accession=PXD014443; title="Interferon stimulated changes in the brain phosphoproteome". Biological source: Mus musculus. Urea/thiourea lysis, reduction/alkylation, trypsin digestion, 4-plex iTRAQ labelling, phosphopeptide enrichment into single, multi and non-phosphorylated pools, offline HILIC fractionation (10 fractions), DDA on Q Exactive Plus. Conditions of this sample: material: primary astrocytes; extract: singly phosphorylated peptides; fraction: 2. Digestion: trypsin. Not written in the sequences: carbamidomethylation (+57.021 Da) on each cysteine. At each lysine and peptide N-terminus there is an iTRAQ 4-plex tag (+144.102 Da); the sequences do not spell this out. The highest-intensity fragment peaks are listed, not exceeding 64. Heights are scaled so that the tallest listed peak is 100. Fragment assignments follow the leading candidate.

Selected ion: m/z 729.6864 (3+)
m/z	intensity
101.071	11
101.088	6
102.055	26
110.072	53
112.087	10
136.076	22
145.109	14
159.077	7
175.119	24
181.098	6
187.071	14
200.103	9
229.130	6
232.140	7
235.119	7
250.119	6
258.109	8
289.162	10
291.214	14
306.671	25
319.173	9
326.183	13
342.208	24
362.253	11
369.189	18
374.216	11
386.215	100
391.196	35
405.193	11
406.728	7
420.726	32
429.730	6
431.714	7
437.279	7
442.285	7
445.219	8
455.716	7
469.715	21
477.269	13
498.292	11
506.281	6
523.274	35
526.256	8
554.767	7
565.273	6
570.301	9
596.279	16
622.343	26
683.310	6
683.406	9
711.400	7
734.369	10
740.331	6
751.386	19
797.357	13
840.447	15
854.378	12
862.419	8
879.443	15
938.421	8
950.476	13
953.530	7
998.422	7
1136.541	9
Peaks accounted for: 175.119 [y1], 232.140 [y2], 289.162 [y3], 386.215 [y4], 523.274 [y5], 622.343 [y6], 751.386 [y7], 879.443 [y8], 950.476 [y9], 1136.541 [y11], 405.193 [b5²⁺], 938.421 [b6], 469.715 [b6²⁺], 526.256 [b7²⁺], 554.767 [b8²⁺], 369.189 [y4-NH3], 862.419 [y8-NH3], 431.714 [y8-NH3²⁺], 498.292 [b3-H3PO4], 306.671 [b4-H3PO4²⁺], 711.400 [b5-H3PO4], 840.447 [b6-H3PO4], 420.726 [b6-H3PO4²⁺], 953.530 [b7-H3PO4], 477.269 [b7-H3PO4²⁺], 570.301 [b9-H3PO4²⁺], 159.077 [internal-GE-CO], 187.071 [internal-GE], 200.103 [internal-AQ], 235.119 [internal-HP], 258.109 [internal-QE], 101.071 [immonium Q], 102.055 [immonium E], 110.072 [immonium H], 112.087 [immonium R-NH3], 145.109 [whole tag]
Candidate: RQS[Phospho]NVELGEAQEVHPGGR
Assignment confidence: very strong
Monoisotopic mass: 2186.0351 Da; Mass error: +1.0 ppm; Backbone bonds with an ion: 13 of 17; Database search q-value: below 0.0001; Protein: Protein Shroom3 (Shroom3, Q9QXN0); Residues: 673-690; Protein's organism: Mus musculus; Stretches of unproven order: R1-V5